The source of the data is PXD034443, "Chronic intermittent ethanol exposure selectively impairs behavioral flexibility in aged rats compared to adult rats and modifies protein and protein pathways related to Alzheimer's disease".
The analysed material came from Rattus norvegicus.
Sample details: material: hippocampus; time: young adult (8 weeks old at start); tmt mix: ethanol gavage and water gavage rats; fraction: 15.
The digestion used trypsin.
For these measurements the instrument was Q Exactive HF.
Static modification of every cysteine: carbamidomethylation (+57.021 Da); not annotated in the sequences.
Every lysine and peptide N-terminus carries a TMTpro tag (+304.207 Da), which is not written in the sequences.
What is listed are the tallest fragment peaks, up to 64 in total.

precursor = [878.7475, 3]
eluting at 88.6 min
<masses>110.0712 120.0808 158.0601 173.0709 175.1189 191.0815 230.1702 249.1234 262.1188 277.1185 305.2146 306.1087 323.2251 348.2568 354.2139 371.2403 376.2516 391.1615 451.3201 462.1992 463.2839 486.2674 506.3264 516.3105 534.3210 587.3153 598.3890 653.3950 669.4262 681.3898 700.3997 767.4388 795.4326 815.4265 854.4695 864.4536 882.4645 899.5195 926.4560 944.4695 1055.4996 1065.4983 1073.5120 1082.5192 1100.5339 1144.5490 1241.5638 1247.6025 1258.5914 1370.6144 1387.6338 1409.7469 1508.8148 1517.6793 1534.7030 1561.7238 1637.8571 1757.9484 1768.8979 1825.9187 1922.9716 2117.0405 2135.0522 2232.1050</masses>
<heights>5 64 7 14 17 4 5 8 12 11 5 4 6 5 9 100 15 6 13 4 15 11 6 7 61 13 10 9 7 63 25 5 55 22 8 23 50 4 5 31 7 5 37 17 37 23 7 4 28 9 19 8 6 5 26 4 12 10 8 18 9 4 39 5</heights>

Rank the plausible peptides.
ASAFNSW(+31.99)FENAEEDLTDPVR
ID confidence: very likely

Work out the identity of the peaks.
175.12 [y1], 371.24 [y3], 486.27 [y4], 587.32 [y5], 700.40 [y6], 815.43 [y7], 944.47 [y8], 1073.51 [y9], 1144.55 [y10], 1258.59 [y11], 1387.63 [y12], 1534.70 [y13], 376.25 [b1], 463.28 [b2], 534.32 [b3], 681.39 [b4], 795.43 [b5], 882.46 [b6], 1100.53 [b7], 1247.60 [b8], 1561.72 [b11], 354.21 [y3-NH3], 926.46 [y8-H2O], 1055.50 [y9-H2O], 1241.56 [y11-NH3], 1370.61 [y12-NH3], 1517.68 [y13-NH3], 516.31 [b3-H2O], 864.45 [b6-H2O], 1082.52 [b7-H2O], 348.26 [a1], 506.33 [a3], 653.40 [a4], 767.44 [a5], 854.47 [a6], 249.12 [internal FE-CO], 262.12 [internal FN], 277.12 [internal FE], 306.11 [internal SW(+31.99)], 391.16 [internal FEN], 462.20 [internal FENA], 120.08 [imm F], 305.21 [cleaved tag]

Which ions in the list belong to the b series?
b1, b2, b3, b4, b5, b6, b7, b8 and b11.

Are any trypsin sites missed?
None.

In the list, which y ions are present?
y1, y3, y4, y5, y6, y7, y8, y9, y10, y11, y12 and y13.

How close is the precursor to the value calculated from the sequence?
Using the theoretical m/z of 878.7475, one obtains an error of 0.0 ppm.